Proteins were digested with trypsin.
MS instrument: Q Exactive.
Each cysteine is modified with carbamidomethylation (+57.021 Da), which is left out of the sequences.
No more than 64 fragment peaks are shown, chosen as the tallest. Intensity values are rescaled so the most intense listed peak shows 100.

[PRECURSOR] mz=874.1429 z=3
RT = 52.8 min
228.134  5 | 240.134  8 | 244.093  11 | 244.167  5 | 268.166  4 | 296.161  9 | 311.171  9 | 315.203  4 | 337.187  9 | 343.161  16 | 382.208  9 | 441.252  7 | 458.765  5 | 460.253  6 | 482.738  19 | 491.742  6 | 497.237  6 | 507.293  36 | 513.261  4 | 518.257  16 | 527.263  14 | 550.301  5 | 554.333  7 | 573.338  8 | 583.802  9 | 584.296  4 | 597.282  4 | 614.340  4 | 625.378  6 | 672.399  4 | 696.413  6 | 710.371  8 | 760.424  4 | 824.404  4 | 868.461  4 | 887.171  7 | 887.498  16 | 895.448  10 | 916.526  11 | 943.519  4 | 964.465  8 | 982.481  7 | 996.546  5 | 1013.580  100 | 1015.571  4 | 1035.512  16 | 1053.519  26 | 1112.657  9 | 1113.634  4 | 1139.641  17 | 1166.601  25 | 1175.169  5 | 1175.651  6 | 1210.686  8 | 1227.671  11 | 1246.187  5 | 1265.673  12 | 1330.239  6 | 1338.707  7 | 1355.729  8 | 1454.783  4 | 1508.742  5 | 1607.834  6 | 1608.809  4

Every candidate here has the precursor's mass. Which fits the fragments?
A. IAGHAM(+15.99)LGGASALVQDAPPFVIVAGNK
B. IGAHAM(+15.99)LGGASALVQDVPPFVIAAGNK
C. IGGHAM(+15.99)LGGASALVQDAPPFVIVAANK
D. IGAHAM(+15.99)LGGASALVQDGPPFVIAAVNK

(B)

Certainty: 99%
Peaks accounted for:
mz,ion
228.134,VQ internal
244.093,QD internal
343.161,VQD internal
441.252,VPPF internal
458.765,y_9^2
460.253,y_5
482.738,b_11-H2O^2
491.742,b_11^2
507.293,y_10^2
518.257,b_12-H2O^2
527.263,b_12^2
554.333,PPFVI internal
573.338,y_6
583.802,b_13^2
597.282,b_6
614.340,y_12^2
672.399,y_7
710.371,b_7
824.404,b_9
868.461,p-NH3^3
895.448,b_10
916.526,y_9
964.465,b_11-H2O
982.481,b_11
996.546,y_10-NH3
1013.580,y_10
1035.512,b_12-H2O
1053.519,b_12
1112.657,y_11
1166.601,b_13
1227.671,y_12
1265.673,b_14
1338.707,y_13-NH3
1355.729,y_13
1454.783,y_14
1508.742,b_16
1607.834,b_17